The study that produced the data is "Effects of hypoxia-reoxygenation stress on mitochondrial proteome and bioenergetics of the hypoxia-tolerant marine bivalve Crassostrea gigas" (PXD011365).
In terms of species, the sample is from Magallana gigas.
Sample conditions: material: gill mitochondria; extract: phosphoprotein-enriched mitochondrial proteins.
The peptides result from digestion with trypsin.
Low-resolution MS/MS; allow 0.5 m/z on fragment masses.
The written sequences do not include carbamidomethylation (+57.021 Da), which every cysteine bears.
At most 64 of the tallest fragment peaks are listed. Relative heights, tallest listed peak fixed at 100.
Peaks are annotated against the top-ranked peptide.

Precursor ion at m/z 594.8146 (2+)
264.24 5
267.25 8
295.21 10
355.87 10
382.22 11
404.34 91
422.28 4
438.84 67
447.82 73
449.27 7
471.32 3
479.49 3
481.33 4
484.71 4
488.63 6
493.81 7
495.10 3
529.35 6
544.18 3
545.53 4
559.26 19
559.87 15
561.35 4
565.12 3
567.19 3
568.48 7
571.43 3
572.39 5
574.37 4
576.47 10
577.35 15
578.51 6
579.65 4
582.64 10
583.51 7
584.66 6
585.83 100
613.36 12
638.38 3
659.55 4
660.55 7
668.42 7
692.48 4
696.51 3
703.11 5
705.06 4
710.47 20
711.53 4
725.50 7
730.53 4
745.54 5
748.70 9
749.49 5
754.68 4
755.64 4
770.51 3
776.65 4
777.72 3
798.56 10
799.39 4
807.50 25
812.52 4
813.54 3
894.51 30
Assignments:
y5: 613.36
y6 +P: 710.47
y6^2+: 355.87
y7 +P: 807.50
y7^2+: 404.34
y8 +S: 894.51
y8^2+: 447.82
b2 +FF: 295.21
b3 +S: 382.22
b5 +PP: 576.47
b7 +PP: 770.51
y6-H2O: 692.48
y8-H2O^2+: 438.84
a2: 267.25
p-H2O^2+: 585.83
y6 iso1: 711.53
Candidates:
1. FFSPPPPMIR [confident, 99%]
Chemical formula: C58H85N13O12S
Precursor mass error: -1.3 ppm
Intensity explained: 64%
Backbone bonds with an ion: 5 of 9
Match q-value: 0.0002
Neutral mass: 1187.615 Da
Order taken from the database: M8-R10